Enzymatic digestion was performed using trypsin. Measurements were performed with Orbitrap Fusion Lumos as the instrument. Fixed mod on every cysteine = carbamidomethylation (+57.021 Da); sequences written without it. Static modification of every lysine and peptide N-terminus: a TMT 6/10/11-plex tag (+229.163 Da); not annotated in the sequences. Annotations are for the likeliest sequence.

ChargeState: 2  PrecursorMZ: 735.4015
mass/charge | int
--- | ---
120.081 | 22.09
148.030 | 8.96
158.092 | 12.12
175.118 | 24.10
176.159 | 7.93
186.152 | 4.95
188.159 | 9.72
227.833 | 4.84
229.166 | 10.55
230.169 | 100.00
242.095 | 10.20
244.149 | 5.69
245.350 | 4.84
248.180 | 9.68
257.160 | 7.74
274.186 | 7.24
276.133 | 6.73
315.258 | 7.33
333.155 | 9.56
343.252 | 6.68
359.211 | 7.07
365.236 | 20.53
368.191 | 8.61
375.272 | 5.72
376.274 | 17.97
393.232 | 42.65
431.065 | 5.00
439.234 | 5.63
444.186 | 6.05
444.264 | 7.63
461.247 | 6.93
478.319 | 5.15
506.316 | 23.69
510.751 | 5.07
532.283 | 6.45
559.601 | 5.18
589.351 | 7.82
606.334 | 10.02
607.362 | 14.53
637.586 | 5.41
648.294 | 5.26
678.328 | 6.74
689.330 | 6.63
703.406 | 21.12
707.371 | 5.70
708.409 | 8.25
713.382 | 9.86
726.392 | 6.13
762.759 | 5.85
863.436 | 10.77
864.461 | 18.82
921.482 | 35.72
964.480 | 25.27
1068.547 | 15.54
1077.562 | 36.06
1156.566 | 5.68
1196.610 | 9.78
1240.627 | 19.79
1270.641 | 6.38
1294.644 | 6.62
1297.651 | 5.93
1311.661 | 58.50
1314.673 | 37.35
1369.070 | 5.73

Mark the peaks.
175.118: y1 +R; 274.186: y2 +V; 606.334: y5 +GFQ; 863.436: y7 +EQ; 964.480: y8 +T; 1077.562: y9 +L; 393.232: b1 +Y; 506.316: b2 +L; 607.362: b3 +T; 864.461: b5 +EQ; 921.482: b6 +G; 1068.547: b7 +F; 1196.610: b8 +Q; 158.092: y1-NH3; 257.160: y2-NH3; 532.283: y4-NH3; 589.351: b3-H2O; 365.236: a1; 478.319: a2; 726.392: precursor-H2O++; 276.133: int. FQ; 333.155: int. QGF; 120.081: Imm-F; 230.169: intact tag

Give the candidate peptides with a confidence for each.
YLTEQGFQVR
Assignment confidence: very high

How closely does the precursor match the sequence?
The calculated m/z comes out at 735.4011, for an error of +0.5 ppm.

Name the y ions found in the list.
y1, y2, y5, y7, y8 and y9.